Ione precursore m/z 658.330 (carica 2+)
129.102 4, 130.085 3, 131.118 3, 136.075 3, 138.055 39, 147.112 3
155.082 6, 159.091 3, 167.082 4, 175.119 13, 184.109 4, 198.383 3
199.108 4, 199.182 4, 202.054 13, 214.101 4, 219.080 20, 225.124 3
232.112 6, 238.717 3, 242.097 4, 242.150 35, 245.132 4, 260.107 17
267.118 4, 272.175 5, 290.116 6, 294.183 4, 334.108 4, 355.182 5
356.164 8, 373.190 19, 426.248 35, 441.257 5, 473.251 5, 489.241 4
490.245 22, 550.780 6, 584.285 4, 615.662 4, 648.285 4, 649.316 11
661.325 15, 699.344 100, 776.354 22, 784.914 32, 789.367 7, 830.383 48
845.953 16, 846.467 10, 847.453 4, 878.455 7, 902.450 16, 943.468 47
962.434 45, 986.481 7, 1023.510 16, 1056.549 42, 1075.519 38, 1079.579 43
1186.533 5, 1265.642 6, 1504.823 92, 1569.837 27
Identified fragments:
* 175.119 = y1
* 232.112 = a2
* 242.097 = b2-H2O
* 260.107 = b2
* 272.175 = y2
* 355.182 = b3-H2O
* 356.164 = b3-NH3
* 373.190 = b3
* 473.251 = y4
* 584.285 = y5-H2O
* 649.316 = p-H2O 2+
* 699.344 = y6
* 830.383 = y7
* 943.468 = y8
* 1056.549 = y9
Leading candidate: QMLLMPENSPR
Est. probability: 99%
Other contenders: none close
Modified residues: none | Elemental formula: C55H94N16O17S2 | Calculated monoisotopic mass: 1314.6424 Da | Explained intensity: 33% | Backbone bonds with an ion: 7 of 10 | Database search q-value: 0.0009 | From protein: Rap guanine nucleotide exchange factor 2 (LOC113504713, A0A7E5WQJ6) | Organism: Trichoplusia ni | Residues whose order the peaks leave open: Q1-M2, P6-E7, N8-S9

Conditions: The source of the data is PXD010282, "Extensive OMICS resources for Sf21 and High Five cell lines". The study's record names Spodoptera frugiperda and Trichoplusia ni. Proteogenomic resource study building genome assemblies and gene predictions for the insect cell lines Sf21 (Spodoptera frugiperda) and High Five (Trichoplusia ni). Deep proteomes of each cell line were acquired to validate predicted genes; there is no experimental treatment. Proteolysis was carried out with trypsin. Processing: isotope clusters collapsed and converted to charge 1; other peaks left as measured.